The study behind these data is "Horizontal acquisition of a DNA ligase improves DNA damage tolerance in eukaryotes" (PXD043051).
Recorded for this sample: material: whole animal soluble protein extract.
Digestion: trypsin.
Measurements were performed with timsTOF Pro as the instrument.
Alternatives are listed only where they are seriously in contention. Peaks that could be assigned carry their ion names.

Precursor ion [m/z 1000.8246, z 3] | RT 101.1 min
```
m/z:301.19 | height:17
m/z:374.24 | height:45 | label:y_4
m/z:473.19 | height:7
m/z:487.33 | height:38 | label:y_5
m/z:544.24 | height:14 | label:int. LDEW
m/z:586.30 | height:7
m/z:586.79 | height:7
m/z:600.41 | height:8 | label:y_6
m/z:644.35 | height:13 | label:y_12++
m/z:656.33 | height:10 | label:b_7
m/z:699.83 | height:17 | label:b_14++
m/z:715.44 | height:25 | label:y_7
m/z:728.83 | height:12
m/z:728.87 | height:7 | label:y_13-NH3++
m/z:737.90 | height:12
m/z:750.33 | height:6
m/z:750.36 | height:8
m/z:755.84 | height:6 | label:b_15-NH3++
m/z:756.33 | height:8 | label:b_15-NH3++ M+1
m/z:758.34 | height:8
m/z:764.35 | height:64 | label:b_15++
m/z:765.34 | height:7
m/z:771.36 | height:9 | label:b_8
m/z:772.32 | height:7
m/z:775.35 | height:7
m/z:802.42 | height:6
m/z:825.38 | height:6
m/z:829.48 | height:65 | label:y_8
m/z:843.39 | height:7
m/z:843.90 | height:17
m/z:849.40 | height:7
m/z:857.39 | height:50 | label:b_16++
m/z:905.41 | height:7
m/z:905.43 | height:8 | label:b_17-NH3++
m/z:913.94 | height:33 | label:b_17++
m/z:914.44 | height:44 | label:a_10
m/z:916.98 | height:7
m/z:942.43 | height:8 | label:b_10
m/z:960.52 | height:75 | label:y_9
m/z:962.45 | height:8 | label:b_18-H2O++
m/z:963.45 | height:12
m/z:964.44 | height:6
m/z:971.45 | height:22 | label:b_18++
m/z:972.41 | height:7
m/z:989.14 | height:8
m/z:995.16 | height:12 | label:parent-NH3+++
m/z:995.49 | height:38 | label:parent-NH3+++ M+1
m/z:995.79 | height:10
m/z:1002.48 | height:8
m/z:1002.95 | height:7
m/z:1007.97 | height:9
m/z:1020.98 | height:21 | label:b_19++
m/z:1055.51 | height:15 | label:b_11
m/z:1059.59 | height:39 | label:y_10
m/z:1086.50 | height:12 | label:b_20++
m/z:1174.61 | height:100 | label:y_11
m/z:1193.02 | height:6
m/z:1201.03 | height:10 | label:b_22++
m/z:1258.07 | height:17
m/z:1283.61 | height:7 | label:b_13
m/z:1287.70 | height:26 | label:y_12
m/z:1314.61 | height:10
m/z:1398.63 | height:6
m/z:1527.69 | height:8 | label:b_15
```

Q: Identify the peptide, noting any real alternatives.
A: AVGDANKDGNIDLDEWLDVMNDIIGGLK
Match confidence: high

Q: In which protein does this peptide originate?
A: EF-hand domain-containing protein (EDS130_LOCUS7096, A0A814GRF2, Adineta ricciae), residues 74 to 101; the same sequence is also encoded elsewhere (other genes: 5).

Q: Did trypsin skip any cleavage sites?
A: n = 1; after K7.

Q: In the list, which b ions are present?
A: b7, b8, b10, b11, b13, b14, b15, b16, b17, b18, b19, b20 and b22.